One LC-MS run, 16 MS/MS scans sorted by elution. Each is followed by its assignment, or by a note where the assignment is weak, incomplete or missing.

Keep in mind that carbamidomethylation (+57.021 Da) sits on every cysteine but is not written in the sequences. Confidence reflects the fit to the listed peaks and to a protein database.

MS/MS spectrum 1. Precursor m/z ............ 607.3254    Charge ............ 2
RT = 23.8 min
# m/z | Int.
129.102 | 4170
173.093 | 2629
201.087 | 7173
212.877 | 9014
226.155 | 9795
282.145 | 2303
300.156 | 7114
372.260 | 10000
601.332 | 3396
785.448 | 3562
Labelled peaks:
m/z 372.260: y3
m/z 226.155: PK internal
m/z 201.087: b2
m/z 300.156: b3
m/z 129.102: y1-H2O
m/z 785.448: y8
m/z 601.332: y6
m/z 173.093: a2
m/z 282.145: b3-H2O
Shortlist:
- EAVEALGGDPKK - 90%
Bonds covered: 5 of 11

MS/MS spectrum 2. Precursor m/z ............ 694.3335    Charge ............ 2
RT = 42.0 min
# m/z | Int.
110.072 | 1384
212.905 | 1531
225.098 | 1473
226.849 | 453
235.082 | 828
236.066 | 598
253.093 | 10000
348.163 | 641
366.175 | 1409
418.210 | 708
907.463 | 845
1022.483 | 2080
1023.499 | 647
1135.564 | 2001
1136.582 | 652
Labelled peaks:
m/z 253.093: b2
m/z 1022.483: y10
m/z 1135.564: y11
m/z 225.098: a2
m/z 366.175: b3
m/z 110.072: imm H
m/z 907.463: y9
m/z 235.082: b2-H2O
m/z 418.210: y3-NH3
m/z 348.163: b3-H2O
Shortlist:
- DHLDAGSVASPYR - 90%
Bonds covered: 3 of 12

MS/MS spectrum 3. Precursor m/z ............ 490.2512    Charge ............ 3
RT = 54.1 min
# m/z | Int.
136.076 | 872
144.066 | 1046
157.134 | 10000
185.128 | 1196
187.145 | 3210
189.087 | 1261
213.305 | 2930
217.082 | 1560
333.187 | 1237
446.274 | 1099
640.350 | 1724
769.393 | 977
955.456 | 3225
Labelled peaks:
m/z 157.134: a2
m/z 955.456: y9
m/z 640.350: y6
m/z 217.082: DT internal
m/z 189.087: DT-CO internal
m/z 333.187: y3
m/z 185.128: b2
m/z 446.274: y4
m/z 769.393: y7
Shortlist:
- ALDTLDAEGHLTGR - 90%
Bonds covered: 6 of 13

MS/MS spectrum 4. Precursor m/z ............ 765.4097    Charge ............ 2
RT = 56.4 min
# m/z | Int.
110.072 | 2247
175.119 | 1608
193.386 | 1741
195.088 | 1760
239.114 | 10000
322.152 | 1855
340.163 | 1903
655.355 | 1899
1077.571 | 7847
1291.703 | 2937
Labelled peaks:
m/z 239.114: b2
m/z 1077.571: y9
m/z 1291.703: y11
m/z 110.072: imm H
m/z 340.163: b3
m/z 655.355: y5
m/z 322.152: b3-H2O
m/z 175.119: y1
Shortlist:
- THTLPLPDLTHER - 90%
Bonds covered: 5 of 12

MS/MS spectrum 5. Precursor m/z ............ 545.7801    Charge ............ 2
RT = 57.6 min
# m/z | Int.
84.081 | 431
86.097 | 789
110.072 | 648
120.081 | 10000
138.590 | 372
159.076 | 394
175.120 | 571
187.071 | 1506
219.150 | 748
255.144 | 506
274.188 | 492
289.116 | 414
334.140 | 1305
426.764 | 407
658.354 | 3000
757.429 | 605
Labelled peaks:
m/z 120.081: imm F
m/z 658.354: y6
m/z 187.071: b2
m/z 334.140: b3
m/z 757.429: y7
m/z 175.120: y1
m/z 255.144: y2-NH3
m/z 159.076: a2
Shortlist:
- DAFVGVETPR - 90%
Bonds covered: 4 of 9

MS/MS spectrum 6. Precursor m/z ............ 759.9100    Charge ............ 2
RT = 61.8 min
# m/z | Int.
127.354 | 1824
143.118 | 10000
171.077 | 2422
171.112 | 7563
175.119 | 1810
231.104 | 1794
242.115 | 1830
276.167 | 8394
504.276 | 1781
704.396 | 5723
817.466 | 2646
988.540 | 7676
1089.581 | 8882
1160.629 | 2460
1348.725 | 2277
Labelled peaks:
m/z 143.118: a2
m/z 1089.581: y10
m/z 276.167: y2
m/z 988.540: y9
m/z 171.112: b2
m/z 704.396: y6
m/z 817.466: y7
m/z 1160.629: y11
m/z 1348.725: y13
m/z 175.119: y1
m/z 504.276: y4
Shortlist:
- AVTSATGNLSLVETR - 99%
Bonds covered: 9 of 14

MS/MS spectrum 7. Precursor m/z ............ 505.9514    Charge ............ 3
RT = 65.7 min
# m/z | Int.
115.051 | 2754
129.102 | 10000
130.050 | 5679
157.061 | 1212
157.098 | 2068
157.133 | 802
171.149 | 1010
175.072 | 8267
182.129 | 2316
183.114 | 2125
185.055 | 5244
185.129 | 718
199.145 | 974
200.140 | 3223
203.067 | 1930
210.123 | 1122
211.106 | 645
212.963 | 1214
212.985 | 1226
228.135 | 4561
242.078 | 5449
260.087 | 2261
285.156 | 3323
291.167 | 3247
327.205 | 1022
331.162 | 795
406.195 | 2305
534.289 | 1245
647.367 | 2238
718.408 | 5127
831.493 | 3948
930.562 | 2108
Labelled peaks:
m/z 129.102: y1-H2O
m/z 175.072: a2
m/z 242.078: b3-H2O
m/z 185.055: b2-H2O
m/z 718.408: y7
m/z 228.135: VQ internal
m/z 831.493: y8
m/z 285.156: GVQ internal
m/z 291.167: y3
m/z 200.140: VQ-CO internal
m/z 406.195: y4
m/z 260.087: b3
m/z 647.367: y6
m/z 930.562: y9
m/z 157.098: GV internal
m/z 203.067: b2
m/z 534.289: y5
m/z 327.205: VQV internal
m/z 171.149: VV-CO internal
m/z 199.145: VV internal
m/z 157.133: IA-CO internal
m/z 185.129: IA internal
Shortlist:
- DSGVQVVIALKDGSK - 99%
Bonds covered: 9 of 14

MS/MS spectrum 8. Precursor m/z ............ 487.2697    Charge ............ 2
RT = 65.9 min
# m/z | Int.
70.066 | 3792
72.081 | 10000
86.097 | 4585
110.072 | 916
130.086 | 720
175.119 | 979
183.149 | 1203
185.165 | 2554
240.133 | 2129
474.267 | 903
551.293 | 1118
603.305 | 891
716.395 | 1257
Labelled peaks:
m/z 72.081: imm V
m/z 86.097: imm L/I
m/z 240.133: b3-H2O
m/z 716.395: y6
m/z 175.119: y1
m/z 474.267: y4
m/z 603.305: y5
Shortlist:
- ASVLEELGR - 99%
Bonds covered: 4 of 8

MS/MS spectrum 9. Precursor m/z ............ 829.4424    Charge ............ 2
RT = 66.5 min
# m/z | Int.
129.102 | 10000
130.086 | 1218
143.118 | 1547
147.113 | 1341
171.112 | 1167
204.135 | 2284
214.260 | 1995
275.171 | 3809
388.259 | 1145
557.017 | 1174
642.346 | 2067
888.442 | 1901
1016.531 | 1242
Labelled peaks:
m/z 129.102: y1-H2O
m/z 275.171: y3
m/z 204.135: y2
m/z 642.346: b6
m/z 888.442: y9
m/z 143.118: a2
m/z 147.113: y1
m/z 1016.531: y10
m/z 130.086: y1-NH3
m/z 171.112: b2
m/z 388.259: y4
Shortlist:
- GLDDKIKNAAEDIAGK - 90%
Bonds covered: 7 of 15

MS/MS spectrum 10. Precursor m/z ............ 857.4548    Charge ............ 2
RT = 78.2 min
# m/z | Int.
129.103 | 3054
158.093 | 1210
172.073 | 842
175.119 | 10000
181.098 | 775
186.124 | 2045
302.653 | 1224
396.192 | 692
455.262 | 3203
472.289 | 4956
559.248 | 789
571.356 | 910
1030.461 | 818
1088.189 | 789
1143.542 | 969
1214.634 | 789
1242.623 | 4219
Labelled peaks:
m/z 175.119: y1
m/z 472.289: y4
m/z 1242.623: b11
m/z 455.262: y4-NH3
m/z 158.093: y1-NH3
m/z 1143.542: b10
m/z 571.356: y5
m/z 172.073: GN internal
m/z 1030.461: b9
m/z 559.248: b5
m/z 396.192: b4
Shortlist:
- [Gln->pyro-Glu]-QLGNYGREEIVPTVR - 90%
Bonds covered: 6 of 14

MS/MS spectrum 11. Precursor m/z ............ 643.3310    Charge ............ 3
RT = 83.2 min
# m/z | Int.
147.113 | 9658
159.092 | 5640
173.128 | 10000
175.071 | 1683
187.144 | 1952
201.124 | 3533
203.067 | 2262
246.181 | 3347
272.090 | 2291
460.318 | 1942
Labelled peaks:
m/z 173.128: a2
m/z 147.113: y1
m/z 159.092: imm W
m/z 201.124: b2
m/z 246.181: y2
m/z 203.067: SD internal
m/z 460.318: y4
m/z 175.071: SS internal
Shortlist:
- LSSDSAWEHDVQITLVK - 90%
Bonds covered: 4 of 16

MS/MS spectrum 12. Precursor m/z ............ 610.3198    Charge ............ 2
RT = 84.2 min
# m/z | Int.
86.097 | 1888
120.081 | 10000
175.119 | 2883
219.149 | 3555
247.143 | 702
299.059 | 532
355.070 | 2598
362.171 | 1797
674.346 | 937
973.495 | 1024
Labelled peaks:
m/z 120.081: imm F
m/z 219.149: a2
m/z 175.119: y1
m/z 86.097: imm L/I
m/z 362.171: b3
m/z 973.495: y9
m/z 674.346: y6
m/z 247.143: b2
Shortlist:
- FVDALAEAIDR - 90%
Bonds covered: 4 of 10

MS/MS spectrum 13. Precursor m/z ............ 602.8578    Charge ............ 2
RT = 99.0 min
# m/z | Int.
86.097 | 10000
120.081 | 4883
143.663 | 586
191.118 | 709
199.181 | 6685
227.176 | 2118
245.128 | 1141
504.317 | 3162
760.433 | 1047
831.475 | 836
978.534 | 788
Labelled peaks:
m/z 86.097: imm L/I
m/z 199.181: a2
m/z 120.081: imm F
m/z 504.317: y4
m/z 227.176: b2
m/z 245.128: PF internal
m/z 760.433: y7
m/z 831.475: y8
m/z 978.534: y9
Shortlist:
- LIFANAAPFLK - 90%
Bonds covered: 4 of 10

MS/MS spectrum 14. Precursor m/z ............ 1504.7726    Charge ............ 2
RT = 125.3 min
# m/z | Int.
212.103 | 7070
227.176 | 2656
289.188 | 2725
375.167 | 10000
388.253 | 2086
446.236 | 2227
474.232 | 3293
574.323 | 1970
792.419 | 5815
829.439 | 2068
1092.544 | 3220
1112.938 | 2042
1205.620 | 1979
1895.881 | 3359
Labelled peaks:
m/z 375.167: PNY internal
m/z 792.419: y8
m/z 474.232: PNYV internal
m/z 289.188: y3
m/z 227.176: b2
m/z 388.253: y4
m/z 829.439: b7
m/z 574.323: y6
Shortlist:
- ILLDPNYVNAGFGDVQSINSVAFADVAAK - 60%
- none of these - 40%

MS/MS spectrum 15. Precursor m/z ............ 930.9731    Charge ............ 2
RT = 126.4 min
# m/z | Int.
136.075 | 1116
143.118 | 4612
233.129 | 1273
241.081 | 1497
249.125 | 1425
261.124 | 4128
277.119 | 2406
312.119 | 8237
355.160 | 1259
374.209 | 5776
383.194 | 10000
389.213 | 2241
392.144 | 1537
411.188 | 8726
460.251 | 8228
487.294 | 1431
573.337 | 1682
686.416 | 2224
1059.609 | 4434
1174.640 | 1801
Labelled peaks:
m/z 383.194: a4
m/z 411.188: b4
m/z 312.119: b3
m/z 460.251: y4
m/z 374.209: PYI internal
m/z 1059.609: y9
m/z 261.124: PY internal
m/z 277.119: FE internal
m/z 389.213: y3
m/z 686.416: y6
m/z 1174.640: y10
m/z 573.337: y5
m/z 392.144: FED internal
m/z 241.081: b2
m/z 487.294: PYIL internal
m/z 249.125: FE-CO internal
m/z 233.129: PY-CO internal
m/z 136.075: imm Y
Shortlist:
- [Gln->pyro-Glu]-QEAVFEDPYILIANQK - 99%
Bonds covered: 9 of 15

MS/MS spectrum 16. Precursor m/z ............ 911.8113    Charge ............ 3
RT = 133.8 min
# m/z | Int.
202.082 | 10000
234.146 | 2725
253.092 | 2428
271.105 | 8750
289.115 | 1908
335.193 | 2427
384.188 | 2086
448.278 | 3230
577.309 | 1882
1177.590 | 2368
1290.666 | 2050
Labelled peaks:
m/z 202.082: b2
m/z 271.105: b3-H2O
m/z 448.278: y4
m/z 234.146: y2
m/z 335.193: y3
m/z 1177.590: y11
m/z 384.188: b4-H2O
m/z 1290.666: y12
m/z 289.115: b3
m/z 577.309: y5
Shortlist:
- NSSILETLRDTNVLSDDLVAELTSK - 90%
Bonds covered: 8 of 24

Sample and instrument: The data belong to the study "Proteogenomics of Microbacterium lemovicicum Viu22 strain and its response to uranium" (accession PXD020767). Source species: Microbacterium sp. LEw-1055. Sample conditions: strain: Viu22. Peptides were generated by digestion with trypsin. Instrument for these spectra: Q Exactive HF.